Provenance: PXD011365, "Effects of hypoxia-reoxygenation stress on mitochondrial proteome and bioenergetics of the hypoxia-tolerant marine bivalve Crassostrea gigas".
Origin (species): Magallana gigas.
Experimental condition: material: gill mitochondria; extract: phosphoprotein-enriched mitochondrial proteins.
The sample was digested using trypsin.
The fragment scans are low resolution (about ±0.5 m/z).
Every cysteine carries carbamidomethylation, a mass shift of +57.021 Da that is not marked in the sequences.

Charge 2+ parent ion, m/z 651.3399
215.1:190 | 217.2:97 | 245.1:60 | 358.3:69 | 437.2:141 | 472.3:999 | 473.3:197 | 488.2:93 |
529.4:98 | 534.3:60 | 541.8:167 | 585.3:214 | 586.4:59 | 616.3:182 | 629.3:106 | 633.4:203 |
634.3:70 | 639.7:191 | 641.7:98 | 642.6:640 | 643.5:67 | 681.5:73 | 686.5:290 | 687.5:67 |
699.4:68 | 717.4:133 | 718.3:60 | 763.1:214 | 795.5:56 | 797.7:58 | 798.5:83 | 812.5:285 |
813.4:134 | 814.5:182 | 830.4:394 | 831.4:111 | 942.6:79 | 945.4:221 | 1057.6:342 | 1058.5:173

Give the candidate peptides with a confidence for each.
MIDQQTLPVEK (99%)

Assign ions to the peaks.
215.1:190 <none> | 217.2:97 <a_2> | 245.1:60 <b_2> | 358.3:69 <y_3-17> | 437.2:141 <none> | 472.3:999 <y_4> | 473.3:197 <y_4 isotope> | 488.2:93 <b_4> |
529.4:98 <y_9^2> | 534.3:60 <none> | 541.8:167 <none> | 585.3:214 <y_5> | 586.4:59 <y_5 isotope> | 616.3:182 <b_5> | 629.3:106 <none> | 633.4:203 <none> |
634.3:70 <none> | 639.7:191 <none> | 641.7:98 <none> | 642.6:640 <p-18^2> | 643.5:67 <none> | 681.5:73 <none> | 686.5:290 <y_6> | 687.5:67 <y_6 isotope> |
699.4:68 <b_6-18> | 717.4:133 <b_6> | 718.3:60 <b_6 isotope> | 763.1:214 <none> | 795.5:56 <none> | 797.7:58 <none> | 798.5:83 <none> | 812.5:285 <b_7-18> |
813.4:134 <none> | 814.5:182 <y_7> | 830.4:394 <b_7> | 831.4:111 <b_7 isotope> | 942.6:79 <y_8> | 945.4:221 <none> | 1057.6:342 <y_9> | 1058.5:173 <y_9 isotope>

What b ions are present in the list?
b2, b4, b5, b6 and b7.